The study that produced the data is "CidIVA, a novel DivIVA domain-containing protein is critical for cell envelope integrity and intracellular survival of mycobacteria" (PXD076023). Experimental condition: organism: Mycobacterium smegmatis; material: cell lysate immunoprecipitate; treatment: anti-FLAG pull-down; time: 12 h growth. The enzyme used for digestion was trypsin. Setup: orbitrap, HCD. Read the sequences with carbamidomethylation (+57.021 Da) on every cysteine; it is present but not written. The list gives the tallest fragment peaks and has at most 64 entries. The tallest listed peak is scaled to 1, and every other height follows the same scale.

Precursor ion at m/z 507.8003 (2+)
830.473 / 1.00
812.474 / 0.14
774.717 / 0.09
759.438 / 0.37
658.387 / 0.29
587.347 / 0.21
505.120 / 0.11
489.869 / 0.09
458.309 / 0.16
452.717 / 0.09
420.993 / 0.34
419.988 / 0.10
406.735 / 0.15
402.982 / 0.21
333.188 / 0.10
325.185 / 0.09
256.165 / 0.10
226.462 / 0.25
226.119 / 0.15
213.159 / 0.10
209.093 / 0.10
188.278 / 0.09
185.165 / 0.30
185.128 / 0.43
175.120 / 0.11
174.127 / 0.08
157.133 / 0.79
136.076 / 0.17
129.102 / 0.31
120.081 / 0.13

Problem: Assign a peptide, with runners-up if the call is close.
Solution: ALATAEVAIR
Match confidence: 99%

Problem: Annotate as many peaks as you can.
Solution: y8+ at 830.473 | a2+ at 157.133 | b2+ at 185.128 | y7+ at 759.438 | y6+ at 658.387 | y5+ at 587.347 | y4+ at 458.309 | y8-H2O++ at 406.735 | y8-H2O+ at 812.474 | y1+ at 175.120 | b3+ at 256.165

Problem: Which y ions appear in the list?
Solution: y1, y4, y5, y6, y7 and y8.

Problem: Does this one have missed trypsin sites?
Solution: No, none.

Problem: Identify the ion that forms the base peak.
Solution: Peak m/z 830.473 -> y8+: the last 8 residues (ATAEVAIR), charge 1+.